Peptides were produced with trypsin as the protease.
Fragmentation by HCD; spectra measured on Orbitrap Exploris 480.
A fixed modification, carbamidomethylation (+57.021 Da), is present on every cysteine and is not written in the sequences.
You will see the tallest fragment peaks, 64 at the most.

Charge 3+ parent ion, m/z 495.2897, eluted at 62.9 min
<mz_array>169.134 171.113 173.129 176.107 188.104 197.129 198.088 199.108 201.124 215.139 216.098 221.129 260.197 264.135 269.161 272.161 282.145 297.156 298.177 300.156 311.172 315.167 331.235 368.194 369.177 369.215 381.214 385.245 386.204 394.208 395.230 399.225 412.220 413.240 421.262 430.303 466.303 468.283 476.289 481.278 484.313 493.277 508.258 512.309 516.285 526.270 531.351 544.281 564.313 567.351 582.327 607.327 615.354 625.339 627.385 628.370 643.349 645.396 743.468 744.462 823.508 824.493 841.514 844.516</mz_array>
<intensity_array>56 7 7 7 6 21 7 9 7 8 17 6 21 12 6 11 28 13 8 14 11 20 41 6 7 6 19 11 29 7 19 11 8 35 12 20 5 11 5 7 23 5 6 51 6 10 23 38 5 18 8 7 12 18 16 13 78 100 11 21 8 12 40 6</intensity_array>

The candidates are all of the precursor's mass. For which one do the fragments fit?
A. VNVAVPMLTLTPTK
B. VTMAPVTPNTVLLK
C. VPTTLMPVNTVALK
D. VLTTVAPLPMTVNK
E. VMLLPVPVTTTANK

Answer C: VPTTLMPVNTVALK.

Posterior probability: 0.99
Annotation: 645.40: y6, 643.35: b6, 169.13: a2, 512.31: b5, 331.24: y3, 841.51: y8, 544.28: internal PTTLM, 413.24: internal PTTL, 386.20: internal NTVA, 282.15: internal PTT-H2O, 484.31: a5, 531.35: y5, 197.13: b2, 744.46: y7, 260.20: y2, 315.17: internal VNT, 430.30: y4, 381.21: b4-H2O, 625.34: b6-H2O, 216.10: internal NT, 627.39: y6-H2O, 300.16: internal PTT, 628.37: y6-NH3, 297.16: internal VNT-H2O, 421.26: y8 2+, 824.49: y8-NH3, 615.35: a6, 399.23: b4, 311.17: internal PVN, 272.16: internal TVA, 385.25: internal TVAL, 199.11: internal PT, 298.18: b3, 582.33: internal PVNTVA, 412.22: internal PVNT, 823.51: y8-H2O, 215.14: internal TL, 171.11: internal VA, 201.12: internal TV, 198.09: internal NT-H2O, 173.13: internal TV-CO, 188.10: internal NT-CO